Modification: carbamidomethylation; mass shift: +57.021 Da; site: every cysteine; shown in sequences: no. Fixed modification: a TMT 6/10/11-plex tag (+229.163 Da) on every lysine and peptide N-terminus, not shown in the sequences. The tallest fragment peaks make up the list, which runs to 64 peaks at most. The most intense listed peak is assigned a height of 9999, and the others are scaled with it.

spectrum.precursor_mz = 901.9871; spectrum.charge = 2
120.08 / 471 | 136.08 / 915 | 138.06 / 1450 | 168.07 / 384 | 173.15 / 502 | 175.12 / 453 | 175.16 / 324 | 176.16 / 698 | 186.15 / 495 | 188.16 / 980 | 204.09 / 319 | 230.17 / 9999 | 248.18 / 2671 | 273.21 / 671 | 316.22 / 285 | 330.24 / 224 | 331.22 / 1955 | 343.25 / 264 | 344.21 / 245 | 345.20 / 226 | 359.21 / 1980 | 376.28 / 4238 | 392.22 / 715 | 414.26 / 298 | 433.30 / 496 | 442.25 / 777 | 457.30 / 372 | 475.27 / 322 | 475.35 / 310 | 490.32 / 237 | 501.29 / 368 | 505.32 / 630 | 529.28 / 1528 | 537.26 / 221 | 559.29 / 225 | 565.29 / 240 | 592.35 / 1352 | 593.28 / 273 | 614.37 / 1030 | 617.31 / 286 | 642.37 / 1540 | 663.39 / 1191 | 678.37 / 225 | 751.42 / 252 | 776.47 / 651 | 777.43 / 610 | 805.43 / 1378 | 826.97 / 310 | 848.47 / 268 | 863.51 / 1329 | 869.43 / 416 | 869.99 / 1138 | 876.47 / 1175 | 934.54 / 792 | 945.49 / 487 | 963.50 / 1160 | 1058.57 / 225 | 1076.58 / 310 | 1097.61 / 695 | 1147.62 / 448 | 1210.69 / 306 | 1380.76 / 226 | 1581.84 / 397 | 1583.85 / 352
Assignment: EM[Oxidation]SLYASLASEK
Match probability: 0.99
Monoisotopic mass: 1801.9537 Da
Error: +3.3 ppm
Bond coverage: 10 of 11
Source protein: Microtubule-associated protein 1B (Map1b, P14873)
Residues: 1754-1765
Measured neutral mass: 1801.960 Da
Order not fixed by the main ion series: M2-S3
Assignments: imm Y 136.08, cleaved tag 230.17, a1 331.22, b1 359.21, y1 376.28, b2-CH4SO 442.25, y2 505.32, b3-CH4SO 529.28, a3 565.29, y3 592.35, b3 593.28, b4-CH4SO 642.37, y4 663.39, y5 776.47, b5-CH4SO 805.43, y6 863.51, b5 869.43, p-CH4SO^2 869.99, b6-CH4SO 876.47, y7 934.54, b7-CH4SO 963.50, b8-CH4SO 1076.58, y8 1097.61, b9-CH4SO 1147.62, y9 1210.69, y11-CH4SO 1380.76

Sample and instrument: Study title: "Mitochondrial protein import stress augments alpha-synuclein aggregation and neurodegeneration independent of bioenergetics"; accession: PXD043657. Source species: Mus musculus. Recorded for this sample: material: spinal cord, Triton X-100 insoluble fraction; extract: 0.5% Triton X-100 insoluble fraction. Enzyme used for proteolysis: trypsin. These spectra were measured on Orbitrap Fusion Lumos.